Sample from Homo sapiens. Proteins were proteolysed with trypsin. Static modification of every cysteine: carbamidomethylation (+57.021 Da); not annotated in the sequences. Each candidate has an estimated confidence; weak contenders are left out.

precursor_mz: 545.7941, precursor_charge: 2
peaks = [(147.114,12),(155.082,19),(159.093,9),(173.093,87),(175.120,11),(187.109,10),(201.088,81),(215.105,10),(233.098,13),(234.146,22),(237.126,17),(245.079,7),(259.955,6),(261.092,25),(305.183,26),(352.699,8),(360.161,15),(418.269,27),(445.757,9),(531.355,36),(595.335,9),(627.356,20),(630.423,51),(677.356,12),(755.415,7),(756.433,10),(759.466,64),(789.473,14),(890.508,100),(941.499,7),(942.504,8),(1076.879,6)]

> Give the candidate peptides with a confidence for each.
AEMEVLLASK
Conf.: 99%

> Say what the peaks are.
147.114 -> y1, 234.146 -> y2, 305.183 -> y3, 418.269 -> y4, 531.355 -> y5, 630.423 -> y6, 759.466 -> y7, 890.508 -> y8, 445.757 -> y8++, 201.088 -> b2, 173.093 -> a2, 233.098 -> int(EM-CO), 261.092 -> int(EM), 360.161 -> int(MEV)

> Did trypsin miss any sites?
None.

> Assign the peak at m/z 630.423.
The ion y6 gives the peak at m/z 630.423; it corresponds to the last 6 residues (VLLASK), charge 1+.

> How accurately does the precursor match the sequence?
Calculated m/z 545.7943 implies an error of -0.3 ppm.

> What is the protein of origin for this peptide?
Plectin (PLEC, Q15149), residues 1899 to 1908.